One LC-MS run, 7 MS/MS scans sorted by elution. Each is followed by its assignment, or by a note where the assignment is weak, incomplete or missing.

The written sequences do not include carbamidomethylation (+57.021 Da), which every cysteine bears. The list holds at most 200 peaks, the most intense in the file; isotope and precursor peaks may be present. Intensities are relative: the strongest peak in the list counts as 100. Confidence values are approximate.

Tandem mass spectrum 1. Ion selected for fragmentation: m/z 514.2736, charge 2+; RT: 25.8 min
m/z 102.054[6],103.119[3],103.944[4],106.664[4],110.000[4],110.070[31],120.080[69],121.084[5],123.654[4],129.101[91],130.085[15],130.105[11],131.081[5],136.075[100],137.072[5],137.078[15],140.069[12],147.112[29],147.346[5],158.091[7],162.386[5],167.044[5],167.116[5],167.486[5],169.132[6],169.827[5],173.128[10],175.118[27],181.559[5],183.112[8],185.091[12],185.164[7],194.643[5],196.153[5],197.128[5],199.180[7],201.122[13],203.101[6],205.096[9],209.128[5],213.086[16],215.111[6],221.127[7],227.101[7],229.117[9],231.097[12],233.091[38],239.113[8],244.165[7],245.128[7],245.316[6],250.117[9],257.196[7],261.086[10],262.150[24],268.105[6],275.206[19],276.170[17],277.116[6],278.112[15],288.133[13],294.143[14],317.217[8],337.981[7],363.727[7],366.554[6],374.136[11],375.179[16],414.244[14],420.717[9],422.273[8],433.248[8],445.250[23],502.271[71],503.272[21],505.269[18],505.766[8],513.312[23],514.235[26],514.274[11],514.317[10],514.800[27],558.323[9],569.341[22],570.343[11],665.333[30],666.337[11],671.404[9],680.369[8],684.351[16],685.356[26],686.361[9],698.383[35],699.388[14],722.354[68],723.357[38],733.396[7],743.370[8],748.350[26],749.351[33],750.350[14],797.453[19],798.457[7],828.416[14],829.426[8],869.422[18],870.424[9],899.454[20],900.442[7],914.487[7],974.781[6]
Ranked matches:
1) ETVEFFKK (0.95)
Elemental formula: C49H74N10O14
Calculated mass: 1026.5386 Da
Mass error: -5.8 ppm
Matched intensity: 26%
From protein: Transcriptional regulator, GntR family (Fjoh_1999, A5FID1)
Measured neutral mass: 1026.533 Da
Interpreted peaks: 102.054 is a1, 120.080 is F immonium, 121.084 is F immonium isotope, 129.101 is y1-H2O, 130.085 is y1-NH3, 130.105 is y1-H2O isotope, 147.112 is y1, 203.101 is a2, 213.086 is b2-H2O, 231.097 is b2, 257.196 is y2-H2O, 275.206 is y2, 422.273 is y3, 505.269 is precursor-H2O^2+, 505.766 is precursor-H2O^2+ isotope, 514.274 is precursor^2+, 569.341 is y4, 570.343 is y4 isotope, 680.369 is y5-H2O, 698.383 is y5, 699.388 is y5 isotope, 797.453 is y6, 798.457 is y6 isotope

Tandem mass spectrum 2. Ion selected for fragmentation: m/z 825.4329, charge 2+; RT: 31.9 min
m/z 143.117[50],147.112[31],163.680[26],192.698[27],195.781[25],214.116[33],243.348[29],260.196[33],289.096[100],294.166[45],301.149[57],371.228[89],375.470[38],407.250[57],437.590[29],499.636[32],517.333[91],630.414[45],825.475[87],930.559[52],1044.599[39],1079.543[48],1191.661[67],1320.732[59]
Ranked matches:
1) GLCGAFNSNVIKEIK (0.99)
Elemental formula: C72H120N20O22S
Calculated mass: 1648.8607 Da
Mass error: -5.7 ppm
Matched intensity: 58%
From protein: ATP synthase gamma chain (atpG, A5FL19)
Measured neutral mass: 1648.851 Da
Interpreted peaks: 143.117 is a2, 147.112 is y1, 214.116 is int(NV), 260.196 is y2, 289.096 is int(CGA), 301.149 is int(SNV), 371.228 is y3-H2O, 517.333 is y4, 630.414 is y5, 930.559 is y8, 1044.599 is y9, 1191.661 is y10

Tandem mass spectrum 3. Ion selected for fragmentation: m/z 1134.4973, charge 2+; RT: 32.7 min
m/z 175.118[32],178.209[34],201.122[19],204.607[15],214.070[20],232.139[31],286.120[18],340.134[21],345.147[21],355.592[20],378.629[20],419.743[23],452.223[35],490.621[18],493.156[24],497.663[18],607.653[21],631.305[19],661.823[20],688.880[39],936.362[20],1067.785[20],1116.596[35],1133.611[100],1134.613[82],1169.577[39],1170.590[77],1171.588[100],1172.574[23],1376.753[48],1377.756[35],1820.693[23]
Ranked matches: not identified
Measured neutral mass: 2266.980 Da

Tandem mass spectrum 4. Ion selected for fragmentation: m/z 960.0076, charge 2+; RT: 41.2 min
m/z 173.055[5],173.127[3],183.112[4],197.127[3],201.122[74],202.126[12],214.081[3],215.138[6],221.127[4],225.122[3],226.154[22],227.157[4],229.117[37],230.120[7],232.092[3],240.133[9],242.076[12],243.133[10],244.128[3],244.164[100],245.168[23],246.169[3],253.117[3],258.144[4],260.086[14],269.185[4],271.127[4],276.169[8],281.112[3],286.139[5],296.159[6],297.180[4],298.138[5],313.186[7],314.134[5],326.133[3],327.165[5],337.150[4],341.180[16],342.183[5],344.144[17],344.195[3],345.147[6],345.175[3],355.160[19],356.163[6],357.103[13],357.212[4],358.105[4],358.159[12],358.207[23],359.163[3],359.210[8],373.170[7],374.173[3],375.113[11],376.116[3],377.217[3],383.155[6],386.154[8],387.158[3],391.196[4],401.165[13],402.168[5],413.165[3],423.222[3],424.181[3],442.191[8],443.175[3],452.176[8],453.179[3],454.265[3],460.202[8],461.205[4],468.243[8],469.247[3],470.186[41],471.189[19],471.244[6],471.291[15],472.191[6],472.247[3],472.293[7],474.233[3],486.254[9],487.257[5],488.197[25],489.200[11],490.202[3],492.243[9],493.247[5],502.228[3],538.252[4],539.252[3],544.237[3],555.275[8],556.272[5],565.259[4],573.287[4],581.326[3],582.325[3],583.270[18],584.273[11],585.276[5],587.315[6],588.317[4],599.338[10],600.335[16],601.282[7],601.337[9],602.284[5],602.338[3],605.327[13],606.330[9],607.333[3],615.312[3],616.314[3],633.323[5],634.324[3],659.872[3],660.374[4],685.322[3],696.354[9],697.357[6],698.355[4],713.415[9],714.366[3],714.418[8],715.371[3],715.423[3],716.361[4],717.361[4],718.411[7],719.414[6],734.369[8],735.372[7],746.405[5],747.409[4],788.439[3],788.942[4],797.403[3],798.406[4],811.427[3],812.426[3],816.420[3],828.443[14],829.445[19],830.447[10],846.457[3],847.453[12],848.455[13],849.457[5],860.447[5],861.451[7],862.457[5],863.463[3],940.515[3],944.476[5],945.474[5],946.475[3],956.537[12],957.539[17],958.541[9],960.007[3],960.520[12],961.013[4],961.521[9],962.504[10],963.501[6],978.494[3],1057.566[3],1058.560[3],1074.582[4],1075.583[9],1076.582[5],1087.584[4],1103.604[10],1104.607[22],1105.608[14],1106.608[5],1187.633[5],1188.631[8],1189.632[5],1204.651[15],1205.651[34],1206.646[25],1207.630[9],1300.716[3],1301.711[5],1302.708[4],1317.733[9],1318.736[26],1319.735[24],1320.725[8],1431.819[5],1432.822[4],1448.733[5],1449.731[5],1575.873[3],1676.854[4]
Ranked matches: unknown
Measured neutral mass: 1918.001 Da
Some peaks fit a peptide that may have been co-isolated: DLDGSILTFKDIELNPK/2 at m/z 959.51, with 229.117 is b2, 244.164 is y2, 344.144 is b3, 358.207 is y3, 401.165 is b4, 471.291 is y4, 488.197 is b5, 600.335 is y5, 601.282 is b6, 713.415 is y6, 714.366 is b7, 828.443 is y7, 956.537 is y8, 1103.604 is y9, 1204.651 is y10, 1317.733 is y11

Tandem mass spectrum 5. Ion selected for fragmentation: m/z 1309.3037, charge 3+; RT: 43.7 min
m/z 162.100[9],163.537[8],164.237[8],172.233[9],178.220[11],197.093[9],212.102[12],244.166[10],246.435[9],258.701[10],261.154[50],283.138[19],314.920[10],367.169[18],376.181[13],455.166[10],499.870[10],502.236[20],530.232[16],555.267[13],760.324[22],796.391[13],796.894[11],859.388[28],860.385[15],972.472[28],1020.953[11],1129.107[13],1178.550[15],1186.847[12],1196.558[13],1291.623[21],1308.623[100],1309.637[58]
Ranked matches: unidentified
Measured neutral mass: 3924.889 Da

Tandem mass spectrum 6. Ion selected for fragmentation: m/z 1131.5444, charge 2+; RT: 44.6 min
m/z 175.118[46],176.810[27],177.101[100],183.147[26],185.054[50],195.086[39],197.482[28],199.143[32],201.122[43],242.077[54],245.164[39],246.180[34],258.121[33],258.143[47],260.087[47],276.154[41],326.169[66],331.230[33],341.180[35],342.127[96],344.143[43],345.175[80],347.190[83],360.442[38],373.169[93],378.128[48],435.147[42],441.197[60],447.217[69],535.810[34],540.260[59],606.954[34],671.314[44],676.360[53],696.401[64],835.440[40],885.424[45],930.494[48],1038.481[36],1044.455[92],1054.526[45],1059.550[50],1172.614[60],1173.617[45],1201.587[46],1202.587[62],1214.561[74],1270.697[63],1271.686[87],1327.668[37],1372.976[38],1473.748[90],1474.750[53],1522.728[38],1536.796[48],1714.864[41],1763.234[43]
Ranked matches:
1) DSGIIGHFGLGFYSAFM(+15.99)VAEK (0.80)
Measured neutral mass: 2261.074 Da
Interpreted peaks: 185.054 is b2-H2O, 242.077 is b3-H2O, 258.143 is y2-H2O, 260.087 is b3, 276.154 is y2, 345.175 is a4, 347.190 is y3, 373.169 is b4, 676.360 is y6-CH4SO, 1054.526 is b11, 1201.587 is b12, 1202.587 is b12 isotope, 1522.728 is b15

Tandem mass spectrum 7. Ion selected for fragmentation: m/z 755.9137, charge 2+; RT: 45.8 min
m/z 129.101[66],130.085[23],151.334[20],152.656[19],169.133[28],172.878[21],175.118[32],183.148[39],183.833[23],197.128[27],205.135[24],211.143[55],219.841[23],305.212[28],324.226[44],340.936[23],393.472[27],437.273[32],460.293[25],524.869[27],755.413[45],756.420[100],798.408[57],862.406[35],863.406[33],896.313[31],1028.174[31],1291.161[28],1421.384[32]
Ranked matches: no peptide assigned
Measured neutral mass: 1509.813 Da

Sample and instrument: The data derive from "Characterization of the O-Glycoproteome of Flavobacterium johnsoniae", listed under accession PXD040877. Sampled organism(s): Flavobacterium johnsoniae UW101. Digest: trypsin. Mass spectrometer: Orbitrap Fusion Lumos.